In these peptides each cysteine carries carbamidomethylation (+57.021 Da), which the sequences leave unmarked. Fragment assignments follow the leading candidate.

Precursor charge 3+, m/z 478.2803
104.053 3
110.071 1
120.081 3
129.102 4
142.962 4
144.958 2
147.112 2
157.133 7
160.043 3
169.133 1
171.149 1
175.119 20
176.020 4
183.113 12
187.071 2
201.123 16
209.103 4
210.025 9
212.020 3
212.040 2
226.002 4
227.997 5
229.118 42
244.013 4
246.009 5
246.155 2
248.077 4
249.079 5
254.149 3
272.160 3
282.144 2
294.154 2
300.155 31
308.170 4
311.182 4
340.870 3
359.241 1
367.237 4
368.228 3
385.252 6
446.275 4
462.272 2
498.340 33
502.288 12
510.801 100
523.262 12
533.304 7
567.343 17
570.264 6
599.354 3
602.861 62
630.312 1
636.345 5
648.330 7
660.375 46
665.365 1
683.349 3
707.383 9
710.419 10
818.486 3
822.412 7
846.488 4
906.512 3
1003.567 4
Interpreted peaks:
- y1, 175.119
- internal-DA, 187.071
- a2, 201.123
- b2, 229.118
- a3, 272.160
- b3-H2O, 282.144
- b3, 300.155
- internal-PGR, 311.182
- y3-NH3, 368.228
- y3, 385.252
- y8²⁺, 462.272
- y4, 498.340
- y9-NH3²⁺, 502.288
- y9²⁺, 510.801
- internal-PGRPD, 523.262
- y10²⁺, 567.343
- y11²⁺, 602.861
- internal-PGRPDL, 636.345
- y12²⁺, 660.375
- y6, 710.419
- y8-NH3, 906.512
- y9-NH3, 1003.567
Top candidate: LDALPGRPDLPLR 0.99
Mods: none; Formula: C64H109N19O18; Precursor mass error: -0.5 ppm; Share of listed intensity explained: 72%; Bond coverage: 9 of 12; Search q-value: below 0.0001; Source protein: Pyochelin synthetase PchF (pchF, Q9HWG4); Location: 261-273; Species: Pseudomonas aeruginosa

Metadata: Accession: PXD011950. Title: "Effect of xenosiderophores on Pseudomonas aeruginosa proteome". The sample derives from Pseudomonas aeruginosa PAO1. Sample details: strain: PAO1; material: cell lysate; medium: iron-starvation medium. Protein digestion was performed with trypsin. The spectra were recorded on Q Exactive.